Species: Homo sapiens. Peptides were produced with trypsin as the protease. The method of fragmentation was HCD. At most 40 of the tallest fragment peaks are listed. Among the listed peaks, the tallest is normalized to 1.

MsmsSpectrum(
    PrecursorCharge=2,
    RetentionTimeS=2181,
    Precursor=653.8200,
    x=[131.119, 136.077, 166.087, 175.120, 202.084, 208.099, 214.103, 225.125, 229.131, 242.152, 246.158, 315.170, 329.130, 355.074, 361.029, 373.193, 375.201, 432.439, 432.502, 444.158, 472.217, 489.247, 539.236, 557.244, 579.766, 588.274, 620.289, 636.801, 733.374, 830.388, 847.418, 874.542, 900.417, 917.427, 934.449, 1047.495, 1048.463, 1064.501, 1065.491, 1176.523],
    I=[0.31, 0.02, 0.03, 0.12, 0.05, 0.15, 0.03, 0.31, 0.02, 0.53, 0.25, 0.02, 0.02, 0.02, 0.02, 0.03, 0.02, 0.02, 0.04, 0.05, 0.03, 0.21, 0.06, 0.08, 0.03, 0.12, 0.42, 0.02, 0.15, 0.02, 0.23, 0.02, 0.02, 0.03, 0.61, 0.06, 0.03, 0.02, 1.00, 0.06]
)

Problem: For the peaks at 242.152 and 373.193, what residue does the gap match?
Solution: Observed difference: 131.041. Matching residue: methionine (M). Residue mass: 131.040.

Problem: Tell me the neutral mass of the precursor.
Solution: 1305.625 Da; that is (m/z − 1.00728) times 2.

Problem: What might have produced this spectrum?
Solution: IQMSNLMNQ(+0.98)AR (confidence 98%)

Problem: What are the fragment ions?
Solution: 175.120 y1, 246.158 y2, 375.201 y3, 489.247 y4, 620.289 y5, 733.374 y6, 847.418 y7, 934.449 y8, 1065.491 y9, 242.152 b2, 373.193 b3, 229.131 y2-NH3, 472.217 y4-NH3, 830.388 y7-NH3, 917.427 y8-NH3, 1048.463 y9-NH3, 1176.523 y10-NH3, 588.274 y10-H2O^2, 225.125 b2-NH3, 557.244 b5-NH3, 202.084 internal SN, 315.170 internal SNL

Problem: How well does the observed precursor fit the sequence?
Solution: From the calculated m/z, 653.8157, an error of +6.5 ppm follows.

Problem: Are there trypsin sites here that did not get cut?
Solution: No, none.